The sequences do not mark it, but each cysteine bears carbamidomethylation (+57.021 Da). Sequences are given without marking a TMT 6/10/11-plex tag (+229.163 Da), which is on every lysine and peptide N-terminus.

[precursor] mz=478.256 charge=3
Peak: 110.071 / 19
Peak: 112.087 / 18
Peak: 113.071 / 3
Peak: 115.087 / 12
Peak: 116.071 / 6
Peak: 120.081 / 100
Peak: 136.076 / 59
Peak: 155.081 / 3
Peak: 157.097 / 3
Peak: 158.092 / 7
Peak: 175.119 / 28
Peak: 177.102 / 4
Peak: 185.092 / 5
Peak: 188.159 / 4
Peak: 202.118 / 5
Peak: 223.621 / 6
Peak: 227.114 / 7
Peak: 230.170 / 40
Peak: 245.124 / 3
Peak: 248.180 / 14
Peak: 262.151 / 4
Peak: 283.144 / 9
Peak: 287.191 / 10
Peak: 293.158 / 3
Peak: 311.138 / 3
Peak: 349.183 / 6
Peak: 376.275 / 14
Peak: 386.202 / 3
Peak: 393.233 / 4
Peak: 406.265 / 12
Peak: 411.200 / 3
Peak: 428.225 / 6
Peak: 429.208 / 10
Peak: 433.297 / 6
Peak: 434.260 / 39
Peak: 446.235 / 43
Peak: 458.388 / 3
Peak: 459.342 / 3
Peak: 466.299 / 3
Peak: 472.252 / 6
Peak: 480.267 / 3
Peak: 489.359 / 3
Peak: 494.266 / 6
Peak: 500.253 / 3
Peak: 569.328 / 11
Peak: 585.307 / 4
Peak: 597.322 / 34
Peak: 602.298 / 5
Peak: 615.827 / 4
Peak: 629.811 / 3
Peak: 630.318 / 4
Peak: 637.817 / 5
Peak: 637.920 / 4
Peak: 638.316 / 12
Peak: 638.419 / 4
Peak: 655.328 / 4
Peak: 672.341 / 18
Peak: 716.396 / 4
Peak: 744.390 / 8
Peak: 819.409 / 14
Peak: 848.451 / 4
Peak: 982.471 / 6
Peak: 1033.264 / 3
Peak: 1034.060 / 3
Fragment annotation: 175.119 y1 | 262.151 y2 | 349.183 y3 | 446.235 y4 | 223.621 y4 2+ | 500.253 y8 2+ | 287.191 b1 | 434.260 b2 | 597.322 b3 | 744.390 b4 | 494.266 b6 2+ | 158.092 y1-NH3 | 245.124 y2-NH3 | 428.225 y4-H2O | 429.208 y4-NH3 | 585.307 y5-NH3 | 293.158 y5-NH3 2+ | 672.341 y6-NH3 | 819.409 y7-NH3 | 982.471 y8-NH3 | 406.265 a2 | 569.328 a3 | 716.396 a4 | 472.252 p-H2O 3+ | 157.097 int. PS-CO | 185.092 int. PS | 283.144 int. FY-CO | 311.138 int. FY | 112.087 R-NH3 immonium | 120.081 F immonium | 136.076 Y immonium | 230.170 intact tag
Sequences that fit:
* GFYFSRPSSR, probability 99%
Mods: only the fixed ones | Cleavages seen: 8 of 9 | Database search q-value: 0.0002 | Protein: Insulin-like growth factor 2 (Igf2, P09535) | Residues: 49-58 | Organism: Mus musculus | Residues whose order the peaks leave open: S5-R6

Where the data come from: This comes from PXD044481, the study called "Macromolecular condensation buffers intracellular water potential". The biological source of the sample is Mus musculus. The sample: material: primary lung fibroblasts; tmt channels: control, hypoosmotic, hyperosmotic, low temperature, high temperature (duplicates) mixed in one run. The protease used was trypsin. Instrument: Q Exactive, HCD.